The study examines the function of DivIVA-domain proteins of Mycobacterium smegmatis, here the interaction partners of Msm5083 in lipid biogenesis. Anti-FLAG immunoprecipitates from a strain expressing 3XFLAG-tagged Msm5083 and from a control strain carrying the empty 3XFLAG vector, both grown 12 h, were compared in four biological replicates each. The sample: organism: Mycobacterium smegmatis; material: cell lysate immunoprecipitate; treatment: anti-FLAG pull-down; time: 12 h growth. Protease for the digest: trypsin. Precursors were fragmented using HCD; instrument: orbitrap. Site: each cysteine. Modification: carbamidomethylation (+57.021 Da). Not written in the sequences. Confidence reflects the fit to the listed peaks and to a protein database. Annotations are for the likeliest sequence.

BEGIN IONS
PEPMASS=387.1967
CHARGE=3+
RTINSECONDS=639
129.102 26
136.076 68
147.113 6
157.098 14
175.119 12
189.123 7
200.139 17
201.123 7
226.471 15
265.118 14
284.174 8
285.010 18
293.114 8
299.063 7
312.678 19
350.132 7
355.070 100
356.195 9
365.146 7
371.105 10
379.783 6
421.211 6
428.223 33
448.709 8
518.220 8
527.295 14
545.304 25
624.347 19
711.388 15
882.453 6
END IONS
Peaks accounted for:
129.102: y_1-H2O
136.076: Imm-Y
147.113: y_1
157.098: int(GV)
265.118: a_2
284.174: y_2
293.114: b_2
312.678: y_6²⁺
350.132: b_3
356.195: y_7²⁺
428.223: y_4
518.220: b_5-H2O
527.295: y_5
624.347: y_6
711.388: y_7
What it could be:
- YEGVSPVGSHK 0.99
Chemical formula: C51H78N14O17
Calculated monoisotopic mass: 1158.5669 Da
Explained intensity: 52%
Cleavages seen: 8 of 10
Order not fixed by the main ion series: Y1-E2, G8-S9